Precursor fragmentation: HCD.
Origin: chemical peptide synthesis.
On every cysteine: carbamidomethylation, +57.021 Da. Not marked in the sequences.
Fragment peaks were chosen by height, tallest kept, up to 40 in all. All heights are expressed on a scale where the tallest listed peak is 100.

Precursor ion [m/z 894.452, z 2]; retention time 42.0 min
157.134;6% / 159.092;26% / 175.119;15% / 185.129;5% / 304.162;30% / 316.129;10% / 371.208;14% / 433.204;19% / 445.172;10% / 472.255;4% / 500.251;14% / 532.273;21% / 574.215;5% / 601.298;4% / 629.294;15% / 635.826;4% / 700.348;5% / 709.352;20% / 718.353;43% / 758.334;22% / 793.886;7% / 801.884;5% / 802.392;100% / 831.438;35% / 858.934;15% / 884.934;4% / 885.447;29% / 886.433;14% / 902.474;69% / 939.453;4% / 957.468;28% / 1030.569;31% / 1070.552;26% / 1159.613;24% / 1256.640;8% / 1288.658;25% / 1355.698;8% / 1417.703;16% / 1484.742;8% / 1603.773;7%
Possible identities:
1. ALWEEEKALWVEER (confidence 99%)
Chemical formula: C82H122N20O25
Matched intensity: 99%
Order taken from the database: none
Peak assignments:
| m/z | ion |
|---|---|
| 157.134 | a_2+ |
| 159.092 | immonium W |
| 175.119 | y_1+ |
| 185.129 | b_2+ |
| 304.162 | y_2+ |
| 316.129 | internal-WE |
| 371.208 | b_3+ |
| 433.204 | y_3+ |
| 445.172 | internal-WEE |
| 472.255 | a_4+ |
| 500.251 | b_4+ |
| 532.273 | y_4+ |
| 574.215 | internal-WEEE |
| 601.298 | a_5+ |
| 629.294 | b_5+ |
| 635.826 | y_10-H2O++ |
| 700.348 | y_5-H2O+ |
| 709.352 | y_11++ |
| 718.353 | y_5+ |
| 758.334 | b_6+ |
| 793.886 | y_12-NH3++ |
| 802.392 | y_12++ |
| 831.438 | y_6+ |
| 858.934 | y_13++ |
| 885.447 | prec-H2O++ |
| 886.433 | b_7+ |
| 902.474 | y_7+ |
| 939.453 | b_8-H2O+ |
| 957.468 | b_8+ |
| 1030.569 | y_8+ |
| 1070.552 | b_9+ |
| 1159.613 | y_9+ |
| 1256.640 | b_10+ |
| 1288.658 | y_10+ |
| 1355.698 | b_11+ |
| 1417.703 | y_11+ |
| 1484.742 | b_12+ |
| 1603.773 | y_12+ |